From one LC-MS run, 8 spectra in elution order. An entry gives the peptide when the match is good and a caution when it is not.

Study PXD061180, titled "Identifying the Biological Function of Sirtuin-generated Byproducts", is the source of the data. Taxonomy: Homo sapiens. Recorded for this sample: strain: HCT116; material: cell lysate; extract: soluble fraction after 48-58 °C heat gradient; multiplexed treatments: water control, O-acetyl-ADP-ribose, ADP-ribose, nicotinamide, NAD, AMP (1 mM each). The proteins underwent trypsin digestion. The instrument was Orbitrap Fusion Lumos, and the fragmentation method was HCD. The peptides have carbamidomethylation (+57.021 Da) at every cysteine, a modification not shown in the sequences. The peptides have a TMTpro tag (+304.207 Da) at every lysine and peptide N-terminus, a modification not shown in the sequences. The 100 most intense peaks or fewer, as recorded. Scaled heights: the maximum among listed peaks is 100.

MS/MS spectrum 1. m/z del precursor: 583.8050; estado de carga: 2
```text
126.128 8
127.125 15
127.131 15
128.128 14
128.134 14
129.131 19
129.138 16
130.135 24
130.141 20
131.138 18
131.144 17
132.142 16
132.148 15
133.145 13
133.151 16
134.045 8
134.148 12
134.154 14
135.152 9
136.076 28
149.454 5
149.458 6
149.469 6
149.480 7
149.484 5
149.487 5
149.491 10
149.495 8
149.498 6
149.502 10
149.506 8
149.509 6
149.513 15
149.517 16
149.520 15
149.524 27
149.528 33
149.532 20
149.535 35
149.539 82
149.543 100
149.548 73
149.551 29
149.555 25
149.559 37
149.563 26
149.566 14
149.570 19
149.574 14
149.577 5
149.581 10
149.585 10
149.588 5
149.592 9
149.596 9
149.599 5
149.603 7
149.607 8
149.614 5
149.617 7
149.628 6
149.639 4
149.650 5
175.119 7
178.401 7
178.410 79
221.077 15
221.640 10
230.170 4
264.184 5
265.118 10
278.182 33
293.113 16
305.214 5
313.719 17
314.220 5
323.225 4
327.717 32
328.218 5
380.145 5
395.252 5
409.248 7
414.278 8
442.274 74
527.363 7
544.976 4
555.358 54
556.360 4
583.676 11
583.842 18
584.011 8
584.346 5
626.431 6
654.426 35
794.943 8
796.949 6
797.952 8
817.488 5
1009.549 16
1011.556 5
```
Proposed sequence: HLVYESD
Conf.: high, 90%
Runners-up: none found
Molecular formula: C46[13C]7H80N10[15N]2O17; Theoretical neutral mass: 1165.5940 Da; Explained intensity: 32%; Measured neutral mass: 1165.595 Da; Termini: one end was not made by the enzyme
Peak identities:
tag reporter 126.128
tag reporter 127.125
tag reporter 127.131
tag reporter 128.128
tag reporter 128.134
tag reporter 129.131
tag reporter 129.138
tag reporter 130.135
tag reporter 130.141
tag reporter 131.138
tag reporter 131.144
tag reporter 132.142
tag reporter 132.148
tag reporter 133.145
tag reporter 133.151
tag reporter 134.148
tag reporter 134.154
tag reporter 135.152
Imm-Y 136.076
y2 221.077
intact tag 305.214
b4++ 409.248
a1 414.278
b1 442.274
a2 527.363
b2 555.358
b2 isotope 556.360
a3 626.431
b3 654.426
b4 817.488

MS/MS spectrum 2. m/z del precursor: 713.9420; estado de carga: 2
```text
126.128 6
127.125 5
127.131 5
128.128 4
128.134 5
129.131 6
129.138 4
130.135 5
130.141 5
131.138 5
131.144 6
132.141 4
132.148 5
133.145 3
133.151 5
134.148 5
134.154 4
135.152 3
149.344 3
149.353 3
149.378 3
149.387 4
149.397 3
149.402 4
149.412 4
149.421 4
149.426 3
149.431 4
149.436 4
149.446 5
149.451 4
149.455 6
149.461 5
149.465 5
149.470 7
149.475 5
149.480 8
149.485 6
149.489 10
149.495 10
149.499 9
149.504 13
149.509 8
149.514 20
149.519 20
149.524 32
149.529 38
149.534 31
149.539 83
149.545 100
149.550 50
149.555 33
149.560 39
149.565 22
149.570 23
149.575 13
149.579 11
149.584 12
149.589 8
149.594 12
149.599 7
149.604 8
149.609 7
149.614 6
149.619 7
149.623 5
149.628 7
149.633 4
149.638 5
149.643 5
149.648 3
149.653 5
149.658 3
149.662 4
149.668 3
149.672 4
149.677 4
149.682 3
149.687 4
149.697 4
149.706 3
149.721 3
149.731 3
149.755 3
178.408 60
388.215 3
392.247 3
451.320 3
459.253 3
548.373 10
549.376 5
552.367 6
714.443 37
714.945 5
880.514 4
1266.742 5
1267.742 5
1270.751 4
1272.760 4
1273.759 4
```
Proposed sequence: unknown
Measured neutral mass: 1425.869 Da

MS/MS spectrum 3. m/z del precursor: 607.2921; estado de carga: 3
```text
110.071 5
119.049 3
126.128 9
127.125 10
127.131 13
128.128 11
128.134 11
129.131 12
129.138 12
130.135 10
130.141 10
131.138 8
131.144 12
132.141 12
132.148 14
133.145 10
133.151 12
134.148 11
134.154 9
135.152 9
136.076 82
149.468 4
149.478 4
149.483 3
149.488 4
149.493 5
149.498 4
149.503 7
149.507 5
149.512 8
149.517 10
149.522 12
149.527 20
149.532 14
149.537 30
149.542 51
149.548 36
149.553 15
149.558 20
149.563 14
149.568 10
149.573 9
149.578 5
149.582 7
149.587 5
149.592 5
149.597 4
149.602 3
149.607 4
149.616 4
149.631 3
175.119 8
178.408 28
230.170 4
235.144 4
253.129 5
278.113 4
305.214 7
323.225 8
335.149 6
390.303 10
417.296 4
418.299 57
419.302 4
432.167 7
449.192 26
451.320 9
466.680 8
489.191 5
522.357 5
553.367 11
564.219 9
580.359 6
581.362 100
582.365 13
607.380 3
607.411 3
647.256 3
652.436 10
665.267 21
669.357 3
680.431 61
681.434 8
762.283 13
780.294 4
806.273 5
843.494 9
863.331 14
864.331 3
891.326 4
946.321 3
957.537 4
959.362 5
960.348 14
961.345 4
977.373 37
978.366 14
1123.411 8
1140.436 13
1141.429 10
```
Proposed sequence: LYVYNT[Dehydrated]DTDNCR
Conf.: low, 55%
Runners-up: LYVYNTD[Dehydrated]TDNCR, very low, 35%
The site of the modification is ambiguous.
Species: Homo sapiens; Measured neutral mass: 1818.854 Da
Peak identities, assuming the first:
tag reporter 126.128
tag reporter 127.125
tag reporter 127.131
tag reporter 128.128
tag reporter 128.134
tag reporter 129.131
tag reporter 129.138
tag reporter 130.135
tag reporter 130.141
tag reporter 131.138
tag reporter 131.144
tag reporter 132.141
tag reporter 132.148
tag reporter 133.145
tag reporter 133.151
tag reporter 134.148
tag reporter 134.154
tag reporter 135.152
Imm-Y 136.076
y1 175.119
internal YN 278.113
intact tag 305.214
y2 335.149
a1 390.303
b1 418.299
b1 isotope 419.302
y7++ 432.167
y3 449.192
y8++ 489.191
a2 553.367
y4 564.219
b2 581.362
b2 isotope 582.365
y5-H2O 647.256
a3 652.436
y5 665.267
b3 680.431
b3 isotope 681.434
y6-H2O 762.283
y6 780.294
b4 843.494
y7 863.331
y7 isotope 864.331
b5 957.537
y8-H2O 959.362
y8-NH3 960.348
y8-NH3 isotope 961.345
y8 977.373
y9-NH3 1123.411
y9 1140.436

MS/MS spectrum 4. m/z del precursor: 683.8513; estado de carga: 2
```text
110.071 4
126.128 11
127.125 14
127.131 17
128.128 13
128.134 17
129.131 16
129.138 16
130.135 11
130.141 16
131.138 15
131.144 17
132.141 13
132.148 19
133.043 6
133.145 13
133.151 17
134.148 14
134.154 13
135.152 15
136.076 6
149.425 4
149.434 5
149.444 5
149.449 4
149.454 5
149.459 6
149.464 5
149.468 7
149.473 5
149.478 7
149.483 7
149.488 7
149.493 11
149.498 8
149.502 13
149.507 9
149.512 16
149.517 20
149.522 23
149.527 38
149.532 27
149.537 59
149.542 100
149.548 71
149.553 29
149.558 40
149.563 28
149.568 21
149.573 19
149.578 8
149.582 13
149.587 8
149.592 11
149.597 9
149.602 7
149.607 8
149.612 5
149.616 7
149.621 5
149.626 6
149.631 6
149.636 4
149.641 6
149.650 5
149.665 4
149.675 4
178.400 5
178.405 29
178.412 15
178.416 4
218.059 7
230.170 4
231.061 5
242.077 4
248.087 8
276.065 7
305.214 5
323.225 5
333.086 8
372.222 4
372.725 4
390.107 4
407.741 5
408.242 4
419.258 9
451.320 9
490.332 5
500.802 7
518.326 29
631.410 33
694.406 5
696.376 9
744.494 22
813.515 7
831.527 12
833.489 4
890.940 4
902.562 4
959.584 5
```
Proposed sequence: NVLLSAGCDN
Conf.: high, 90%
Runners-up: none found
Molecular formula: C50[13C]7H96N14[15N]2O20S; Theoretical neutral mass: 1365.6883 Da; Explained intensity: 33%; Measured neutral mass: 1365.688 Da; Termini: one end was not made by the enzyme
Peak identities:
tag reporter 126.128
tag reporter 127.125
tag reporter 127.131
tag reporter 128.128
tag reporter 128.134
tag reporter 129.131
tag reporter 129.138
tag reporter 130.135
tag reporter 130.141
tag reporter 131.138
tag reporter 131.144
tag reporter 132.141
tag reporter 132.148
Imm-C(cam) 133.043
tag reporter 133.145
tag reporter 133.151
tag reporter 134.148
tag reporter 134.154
tag reporter 135.152
y2-NH3 231.061
y2 248.087
intact tag 305.214
y3-H2O 390.107
b1 419.258
a2 490.332
b2 518.326
b3 631.410
b4 744.494
b5-H2O 813.515
b5 831.527
b6 902.562
b7 959.584

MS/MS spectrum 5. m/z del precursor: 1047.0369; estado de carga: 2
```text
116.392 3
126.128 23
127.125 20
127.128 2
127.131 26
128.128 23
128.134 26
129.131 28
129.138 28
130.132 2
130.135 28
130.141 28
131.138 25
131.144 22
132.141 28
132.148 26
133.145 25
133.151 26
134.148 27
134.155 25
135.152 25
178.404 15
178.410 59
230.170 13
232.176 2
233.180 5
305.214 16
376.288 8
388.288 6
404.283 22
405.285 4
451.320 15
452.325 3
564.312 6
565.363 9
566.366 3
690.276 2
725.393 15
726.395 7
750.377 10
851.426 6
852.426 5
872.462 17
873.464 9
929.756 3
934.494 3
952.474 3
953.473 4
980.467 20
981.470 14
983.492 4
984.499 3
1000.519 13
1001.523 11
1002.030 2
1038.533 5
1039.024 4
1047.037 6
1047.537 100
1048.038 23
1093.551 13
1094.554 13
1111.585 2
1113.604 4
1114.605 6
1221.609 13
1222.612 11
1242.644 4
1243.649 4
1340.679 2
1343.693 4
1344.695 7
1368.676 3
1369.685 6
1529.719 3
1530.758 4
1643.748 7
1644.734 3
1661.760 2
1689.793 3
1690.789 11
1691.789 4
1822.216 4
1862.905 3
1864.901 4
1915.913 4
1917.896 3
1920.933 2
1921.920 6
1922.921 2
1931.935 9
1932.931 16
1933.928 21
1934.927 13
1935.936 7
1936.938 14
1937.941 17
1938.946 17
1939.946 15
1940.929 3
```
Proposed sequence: VCGETEIQFCNK
Conf.: very high, 99%
Runners-up: none found
Molecular formula: C77[13C]14H147N19[15N]4O28S2; Theoretical neutral mass: 2092.0578 Da; Explained intensity: 63%; Species: Homo sapiens; Measured neutral mass: 2092.059 Da; Termini: one end was not made by the enzyme
Peak identities:
tag reporter 126.128
tag reporter 127.125
tag reporter 127.128
tag reporter 127.131
tag reporter 128.128
tag reporter 128.134
tag reporter 129.131
tag reporter 129.138
tag reporter 130.132
tag reporter 130.135
tag reporter 130.141
tag reporter 131.138
tag reporter 131.144
tag reporter 132.141
tag reporter 132.148
tag reporter 133.145
tag reporter 133.151
tag reporter 134.148
tag reporter 134.155
tag reporter 135.152
intact tag 305.214
a1 376.288
b1 404.283
b1 isotope 405.285
y1 451.320
y1 isotope 452.325
b2 564.312
y2 565.363
y2 isotope 566.366
y3 725.393
y3 isotope 726.395
b4 750.377
b5 851.426
b5 isotope 852.426
y4 872.462
y4 isotope 873.464
a6 952.474
a6 isotope 953.473
b6 980.467
b6 isotope 981.470
y5-NH3 983.492
y5-NH3 isotope 984.499
y5 1000.519
y5 isotope 1001.523
precursor++ 1047.037
b7 1093.551
b7 isotope 1094.554
y6 1113.604
y6 isotope 1114.605
b8 1221.609
b8 isotope 1222.612
y7 1242.644
y7 isotope 1243.649
a9 1340.679
y8 1343.693
b9 1368.676
y11 1689.793

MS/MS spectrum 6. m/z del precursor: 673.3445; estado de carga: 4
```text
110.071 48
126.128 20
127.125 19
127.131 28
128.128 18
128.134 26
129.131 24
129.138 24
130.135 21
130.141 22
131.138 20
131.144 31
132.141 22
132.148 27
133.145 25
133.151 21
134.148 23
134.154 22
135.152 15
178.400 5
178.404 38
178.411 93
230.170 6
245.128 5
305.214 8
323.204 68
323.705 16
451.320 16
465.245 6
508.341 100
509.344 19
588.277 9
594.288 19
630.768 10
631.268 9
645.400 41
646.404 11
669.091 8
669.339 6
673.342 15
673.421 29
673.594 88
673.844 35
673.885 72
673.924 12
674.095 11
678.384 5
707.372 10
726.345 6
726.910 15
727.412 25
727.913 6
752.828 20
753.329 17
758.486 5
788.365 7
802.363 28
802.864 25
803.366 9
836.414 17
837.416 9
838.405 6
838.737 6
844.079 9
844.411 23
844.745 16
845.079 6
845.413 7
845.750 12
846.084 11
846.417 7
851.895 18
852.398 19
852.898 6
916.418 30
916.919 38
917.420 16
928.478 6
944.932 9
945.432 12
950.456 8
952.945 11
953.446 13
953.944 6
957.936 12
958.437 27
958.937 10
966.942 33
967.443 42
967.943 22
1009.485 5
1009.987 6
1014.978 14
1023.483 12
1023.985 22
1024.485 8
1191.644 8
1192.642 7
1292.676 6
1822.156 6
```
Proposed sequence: CELENCQPFVVETLHGK and a sodium ion in place of a proton (+21.982 Da), position not fixed by the fragments
Conf.: high, 90%
Runners-up: none found
Species: Homo sapiens; Measured neutral mass: 2689.349 Da
Peak identities:
Imm-H 110.071
tag reporter 126.128
tag reporter 127.125
tag reporter 127.131
tag reporter 128.128
tag reporter 128.134
tag reporter 129.131
tag reporter 129.138
tag reporter 130.135
tag reporter 130.141
tag reporter 131.138
tag reporter 131.144
tag reporter 132.141
tag reporter 132.148
tag reporter 133.145
tag reporter 133.151
tag reporter 134.148
tag reporter 134.154
tag reporter 135.152
intact tag 305.214
y3++ 323.204
y3++ isotope 323.705
y1 451.320
b1 465.245
y2 508.341
y2 isotope 509.344
b2 594.288
y3 645.400
y3 isotope 646.404
precursor-NH3++++ 669.091
precursor-NH3++++ isotope 669.339
precursor++++ 673.342
y9++ 678.384
b3 707.372
y10++ 726.910
y10++ isotope 727.412
y10++ 2nd isotope 727.913
y4 758.486
b4 836.414
b4 isotope 837.416
b5 950.456

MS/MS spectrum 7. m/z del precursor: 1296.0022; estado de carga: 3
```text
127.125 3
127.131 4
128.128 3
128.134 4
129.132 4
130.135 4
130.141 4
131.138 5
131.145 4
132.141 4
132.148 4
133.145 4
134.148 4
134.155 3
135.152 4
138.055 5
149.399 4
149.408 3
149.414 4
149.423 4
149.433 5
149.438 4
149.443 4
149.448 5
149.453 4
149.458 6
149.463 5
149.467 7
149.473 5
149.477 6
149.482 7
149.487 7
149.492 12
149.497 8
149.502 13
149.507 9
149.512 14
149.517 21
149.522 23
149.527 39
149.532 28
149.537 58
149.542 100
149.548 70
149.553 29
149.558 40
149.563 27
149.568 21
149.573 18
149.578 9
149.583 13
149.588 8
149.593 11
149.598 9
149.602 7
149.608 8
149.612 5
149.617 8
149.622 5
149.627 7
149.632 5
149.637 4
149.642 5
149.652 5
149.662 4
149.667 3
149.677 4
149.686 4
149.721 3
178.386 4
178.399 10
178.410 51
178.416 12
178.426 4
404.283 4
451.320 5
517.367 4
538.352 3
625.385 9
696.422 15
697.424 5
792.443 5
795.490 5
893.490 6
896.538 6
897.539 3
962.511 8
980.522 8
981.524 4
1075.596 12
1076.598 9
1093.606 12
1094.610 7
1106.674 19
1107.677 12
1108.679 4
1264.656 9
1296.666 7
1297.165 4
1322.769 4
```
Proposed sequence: TAESVTSLPSQNNGTTSPDPFESQPLTVASSK
Conf.: high, 90%
Runners-up: none found
Molecular formula: C154[13C]14H271N39[15N]4O61; Theoretical neutral mass: 3884.9777 Da; Explained intensity: 20%; Species: Homo sapiens; Measured neutral mass: 3884.985 Da
Peak identities:
tag reporter 127.125
tag reporter 127.131
tag reporter 128.128
tag reporter 128.134
tag reporter 129.132
tag reporter 130.135
tag reporter 130.141
tag reporter 131.138
tag reporter 131.145
tag reporter 132.141
tag reporter 132.148
tag reporter 133.145
tag reporter 134.148
tag reporter 134.155
tag reporter 135.152
y1 451.320
y2 538.352
y3 625.385
y4 696.422
y4 isotope 697.424
b5 792.443
y5 795.490
b6 893.490
y6 896.538
y6 isotope 897.539
b7-H2O 962.511
b7 980.522
b7 isotope 981.524
b8-H2O 1075.596
b8-H2O isotope 1076.598
b8 1093.606
b8 isotope 1094.610
y8 1106.674
y8 isotope 1107.677
y8 2nd isotope 1108.679

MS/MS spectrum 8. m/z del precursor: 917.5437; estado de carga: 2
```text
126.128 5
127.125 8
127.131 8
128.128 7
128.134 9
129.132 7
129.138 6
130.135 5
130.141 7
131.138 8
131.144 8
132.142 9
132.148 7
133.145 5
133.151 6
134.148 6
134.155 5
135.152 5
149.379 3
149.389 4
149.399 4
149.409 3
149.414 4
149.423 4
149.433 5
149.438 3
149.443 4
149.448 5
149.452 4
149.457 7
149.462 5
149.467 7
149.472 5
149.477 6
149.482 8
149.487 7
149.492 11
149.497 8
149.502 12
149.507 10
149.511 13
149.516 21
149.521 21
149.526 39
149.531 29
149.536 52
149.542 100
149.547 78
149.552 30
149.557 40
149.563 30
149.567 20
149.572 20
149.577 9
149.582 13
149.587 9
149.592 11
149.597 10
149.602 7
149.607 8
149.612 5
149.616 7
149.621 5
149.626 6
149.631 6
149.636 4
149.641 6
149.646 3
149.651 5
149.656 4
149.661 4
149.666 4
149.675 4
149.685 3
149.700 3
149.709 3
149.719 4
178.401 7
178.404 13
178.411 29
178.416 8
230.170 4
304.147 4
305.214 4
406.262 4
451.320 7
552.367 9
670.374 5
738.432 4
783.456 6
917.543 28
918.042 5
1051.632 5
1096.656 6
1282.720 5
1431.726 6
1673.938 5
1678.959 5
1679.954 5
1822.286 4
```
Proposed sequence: TTYISLLADTK
Conf.: high, 90%
Runners-up: none found
Molecular formula: C71[13C]14H142N14[15N]4O25; Theoretical neutral mass: 1833.0745 Da; Explained intensity: 19%; Species: Homo sapiens; Measured neutral mass: 1833.073 Da; Termini: one end was not made by the enzyme
Peak identities:
tag reporter 126.128
tag reporter 127.125
tag reporter 127.131
tag reporter 128.128
tag reporter 128.134
tag reporter 129.132
tag reporter 129.138
tag reporter 130.135
tag reporter 130.141
tag reporter 131.138
tag reporter 131.144
tag reporter 132.142
tag reporter 132.148
tag reporter 133.145
tag reporter 133.151
tag reporter 134.148
tag reporter 134.155
tag reporter 135.152
intact tag 305.214
b1 406.262
y1 451.320
y2 552.367
b3 670.374
y4 738.432
b4 783.456
precursor++ 917.543
precursor++ isotope 918.042
y7 1051.632
b7 1096.656
b9 1282.720